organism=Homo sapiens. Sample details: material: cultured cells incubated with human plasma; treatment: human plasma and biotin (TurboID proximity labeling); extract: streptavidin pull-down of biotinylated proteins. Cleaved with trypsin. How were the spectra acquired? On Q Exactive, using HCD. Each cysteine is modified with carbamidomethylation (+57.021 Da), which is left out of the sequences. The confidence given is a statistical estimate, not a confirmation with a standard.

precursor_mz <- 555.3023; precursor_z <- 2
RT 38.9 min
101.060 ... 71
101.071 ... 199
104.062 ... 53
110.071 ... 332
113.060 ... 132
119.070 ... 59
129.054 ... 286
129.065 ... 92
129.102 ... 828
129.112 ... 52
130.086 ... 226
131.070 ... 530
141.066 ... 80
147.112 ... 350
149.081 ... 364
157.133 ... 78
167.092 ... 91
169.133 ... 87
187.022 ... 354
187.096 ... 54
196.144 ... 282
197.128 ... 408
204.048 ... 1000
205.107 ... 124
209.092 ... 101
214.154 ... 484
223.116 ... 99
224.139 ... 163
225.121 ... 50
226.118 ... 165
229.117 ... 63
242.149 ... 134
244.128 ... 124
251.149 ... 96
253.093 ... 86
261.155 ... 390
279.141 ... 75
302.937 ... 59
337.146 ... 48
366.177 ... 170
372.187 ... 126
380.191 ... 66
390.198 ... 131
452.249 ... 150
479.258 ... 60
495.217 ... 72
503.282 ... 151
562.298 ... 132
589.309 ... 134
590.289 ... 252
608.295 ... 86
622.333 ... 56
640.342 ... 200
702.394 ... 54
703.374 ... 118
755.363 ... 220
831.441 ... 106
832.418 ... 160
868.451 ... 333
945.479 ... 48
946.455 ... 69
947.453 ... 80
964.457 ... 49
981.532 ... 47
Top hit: QLLDHLENK, 99%
Modified residues: none
Molecular formula: C48H80N14O16
Calculated mass: 1108.5877 Da
Cleavages seen: 8 of 8
Protein: UDP-glucose:glycoprotein glucosyltransferase 2 (UGGT2, Q9NYU1)
Protein positions: 1497-1505
Precursor neutral mass: 1108.590 Da
Order taken from the database: none
Fragment assignments: a1 (101.071); Imm-H (110.071); y1-H2O (129.102); y1-NH3 (130.086); y1 (147.112); a2 (214.154); b2-H2O (224.139); b2-NH3 (225.121); internal LD (229.117); b2 (242.149); y2-NH3 (244.128); internal HL (251.149); internal DH (253.093); y2 (261.155); internal LDH (366.177); y3-H2O (372.187); internal HLE (380.191); y3 (390.198); b4-H2O (452.249); internal LLDH (479.258); internal DHLE (495.217); y4 (503.282); b5-H2O (589.309); b5-NH3 (590.289); y5-H2O (622.333); y5 (640.342); b6-H2O (702.394); b6-NH3 (703.374); y6 (755.363); b7-H2O (831.441); b7-NH3 (832.418); y7 (868.451); b8-H2O (945.479); b8-NH3 (946.455); b8-NH3 M+1 (947.453); y8 (981.532)